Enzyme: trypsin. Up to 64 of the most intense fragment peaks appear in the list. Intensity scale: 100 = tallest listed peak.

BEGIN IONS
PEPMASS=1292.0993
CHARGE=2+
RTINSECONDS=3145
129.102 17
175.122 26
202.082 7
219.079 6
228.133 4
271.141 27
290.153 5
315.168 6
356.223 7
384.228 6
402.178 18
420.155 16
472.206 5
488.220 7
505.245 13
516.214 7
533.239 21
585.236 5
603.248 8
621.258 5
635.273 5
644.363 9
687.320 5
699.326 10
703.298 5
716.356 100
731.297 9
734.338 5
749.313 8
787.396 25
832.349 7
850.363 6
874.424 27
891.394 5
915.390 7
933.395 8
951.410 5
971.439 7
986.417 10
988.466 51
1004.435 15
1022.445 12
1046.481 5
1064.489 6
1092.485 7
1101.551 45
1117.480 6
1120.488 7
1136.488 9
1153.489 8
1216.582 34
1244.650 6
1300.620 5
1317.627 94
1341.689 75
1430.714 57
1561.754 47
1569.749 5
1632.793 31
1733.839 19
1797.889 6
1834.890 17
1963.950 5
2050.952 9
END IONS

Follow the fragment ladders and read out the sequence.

In neutral form, the 2+ precursor at m/z 1292.0993 has a mass of 2582.184 Da.

y-ion ladder, read starting at the C-terminus, from H2O plus a proton (19.018):
y1 175.122: +156.104 = R
y? 716.356: +541.234 = an unresolved gap
y? 787.396: +71.040 = A
y? 874.424: +87.028 = S
y? 988.466: +114.042 = N
y? 1101.551: +113.085 = L/I
y? 1216.582: +115.031 = D
y? 1317.627: +101.045 = T
y? 1430.714: +113.087 = L/I
y? 1561.754: +131.040 = M
y? 1632.793: +71.039 = A
y? 1733.839: +101.046 = T
y? 1834.890: +101.051 = T
y? 1963.950: +129.060 = E
Whole peptide (MH+) minus the last y ion: 619.24 = an unresolved gap

b ladder from the N-terminus, baseline proton = 1.007:
b2 219.079: +218.072 = a gap, perhaps A + M(+15.99), or M + S
b4 420.155: +201.076 = a gap, perhaps N + S
b5 533.239: +113.084 = L/I
b7 749.313: +216.074 = a gap, perhaps C + L/I, or D + T, or E + S
b8 850.363: +101.050 = T
b9 951.410: +101.047 = T
b10 1022.445: +71.035 = A
b11 1153.489: +131.044 = M

From b 533.239, y 1963.950 and the neutral mass: 87.01 = S

Sequence with mass gaps: (218.072 Da)(201.076 Da)LSETTAMLTDLNSA(541.234 Da)R. L is written for L/I.

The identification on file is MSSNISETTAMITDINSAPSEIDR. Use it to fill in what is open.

- MS: calculated 218.073, observed 218.072
- SN: calculated 201.075, observed 201.076
- PSEID: calculated 541.238, observed 541.234
The whole peptide comes to 2582.184 Da, against 2582.184 measured.

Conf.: very high, 99%
Peak identities: y1+ 175.122; y6+ 716.356; y7+ 787.396; y8+ 874.424; y9+ 988.466; y10+ 1101.551; y11+ 1216.582; y12+ 1317.627; y13+ 1430.714; y14+ 1561.754; y15+ 1632.793; y16+ 1733.839; y17+ 1834.890; y18+ 1963.950; y19+ 2050.952; b2+ 219.079; b4+ 420.155; b5+ 533.239; b7+ 749.313; b8+ 850.363; b9+ 951.410; b10+ 1022.445; b11+ 1153.489; y6-NH3+ 699.326; y9-NH3+ 971.439; b5-NH3+ 516.214; b6-NH3+ 603.248; b7-H2O+ 731.297; b8-H2O+ 832.349; b9-H2O+ 933.395; b10-H2O+ 1004.435; a5+ 505.245; SN internal 202.082; NI internal 228.133; SNI internal 315.168